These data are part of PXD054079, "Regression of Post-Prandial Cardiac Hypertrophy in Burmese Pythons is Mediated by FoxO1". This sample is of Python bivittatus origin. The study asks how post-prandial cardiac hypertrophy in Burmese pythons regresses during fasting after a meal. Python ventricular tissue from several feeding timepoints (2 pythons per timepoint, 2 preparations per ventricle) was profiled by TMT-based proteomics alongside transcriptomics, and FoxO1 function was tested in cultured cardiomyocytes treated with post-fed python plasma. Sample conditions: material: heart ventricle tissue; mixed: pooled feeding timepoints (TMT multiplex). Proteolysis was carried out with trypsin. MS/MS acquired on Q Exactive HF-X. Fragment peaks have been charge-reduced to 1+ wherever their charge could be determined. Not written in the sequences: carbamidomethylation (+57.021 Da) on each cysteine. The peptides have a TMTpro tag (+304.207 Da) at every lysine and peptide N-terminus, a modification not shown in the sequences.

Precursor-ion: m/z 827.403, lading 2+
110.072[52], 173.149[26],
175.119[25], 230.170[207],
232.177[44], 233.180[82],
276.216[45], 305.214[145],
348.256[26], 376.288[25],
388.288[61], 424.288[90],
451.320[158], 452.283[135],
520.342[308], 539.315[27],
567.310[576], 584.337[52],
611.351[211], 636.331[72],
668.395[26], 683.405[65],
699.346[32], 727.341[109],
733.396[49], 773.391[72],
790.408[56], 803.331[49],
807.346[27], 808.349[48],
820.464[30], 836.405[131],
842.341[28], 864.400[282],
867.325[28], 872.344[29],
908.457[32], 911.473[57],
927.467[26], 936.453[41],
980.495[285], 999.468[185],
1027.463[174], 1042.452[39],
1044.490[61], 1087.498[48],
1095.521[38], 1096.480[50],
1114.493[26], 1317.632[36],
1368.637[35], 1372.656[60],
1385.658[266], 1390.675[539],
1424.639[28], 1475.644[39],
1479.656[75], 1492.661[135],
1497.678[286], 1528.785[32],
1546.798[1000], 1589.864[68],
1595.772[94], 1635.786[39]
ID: no reliable match
Observed mass: 1652.791 Da